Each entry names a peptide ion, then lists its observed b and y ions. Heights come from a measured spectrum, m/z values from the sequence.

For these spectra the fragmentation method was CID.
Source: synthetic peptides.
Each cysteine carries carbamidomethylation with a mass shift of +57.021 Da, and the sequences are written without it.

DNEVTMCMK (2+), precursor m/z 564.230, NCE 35
230.077:16 b2
278.153:4 y2
359.120:26 b3
438.184:18 y3
449.695:1 y7^2+
458.188:35 b4
506.717:2 y8^2+
559.236:2 b5
569.224:15 y4
670.272:100 y5
690.276:4 b6
769.341:44 y6
850.307:3 b7
898.383:24 y7
981.347:5 b8

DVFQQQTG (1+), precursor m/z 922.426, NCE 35
362.171:3 b3
433.204:9 y4
490.230:13 b4
561.263:8 y5
618.288:43 b5
708.331:27 y6
746.347:67 b6
807.400:1 y7
847.394:100 b7

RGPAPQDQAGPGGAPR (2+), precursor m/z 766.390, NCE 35
272.172:2 y2
341.685:2 y8^2+
382.220:3 b4
400.230:2 y4
554.305:4 y6
575.784:3 y12^2+
595.289:1 b13^2+
607.331:2 b6
611.326:5 y7
682.363:5 y8
688.339:2 y15^2+
722.358:100 b7
810.422:84 y9
850.417:3 b8
921.454:5 b9
925.449:3 y10
978.475:7 b10
1132.549:2 b12
1150.560:5 y12
1189.571:2 b13
1260.608:13 b14
1318.650:5 y14
1357.661:2 b15
1375.671:9 y15

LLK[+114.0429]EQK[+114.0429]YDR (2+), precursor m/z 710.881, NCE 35
227.175:1 b2
290.146:4 y2
453.209:15 y3
469.313:26 b3
484.780:1 b6^2+
598.356:100 b4
654.339:58 y8^2+
695.347:14 y4
726.414:2 b5
823.406:22 y5
952.448:42 y6
968.552:6 b6
1131.616:4 b7
1194.586:7 y7
1246.643:6 b8

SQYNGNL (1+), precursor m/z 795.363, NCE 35
246.145:1 y2
303.166:2 y3
379.161:9 b3
417.209:23 y4
493.204:24 b4
550.226:29 b5
580.273:100 y5
664.269:72 b6
708.331:3 y6

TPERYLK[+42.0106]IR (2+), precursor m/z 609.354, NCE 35
175.119:9 y1
199.108:4 b2
286.200:1 y4^2+
288.203:10 y2
328.150:4 b3
380.703:1 b6^2+
445.782:100 y6^2+
458.309:13 y3
465.756:15 b7^2+
484.251:10 b4
510.303:12 y7^2+
522.298:5 b8^2+
558.830:16 y8^2+
571.393:15 y4
647.315:4 b5
734.456:41 y5
760.399:17 b6
890.557:3 y6
930.504:22 b7
1019.600:2 y7
1043.588:44 b8

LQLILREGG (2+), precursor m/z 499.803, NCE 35
242.150:44 b2
262.103:2 y3
355.234:23 b3
369.255:2 b6^2+
379.232:1 y7^2+
418.204:18 y4
433.777:7 b7^2+
443.261:8 y8^2+
462.287:6 b8^2+
468.318:17 b4
531.289:39 y5
581.402:6 b5
644.373:40 y6
737.503:9 b6
757.457:100 y7
866.546:3 b7
885.515:2 y8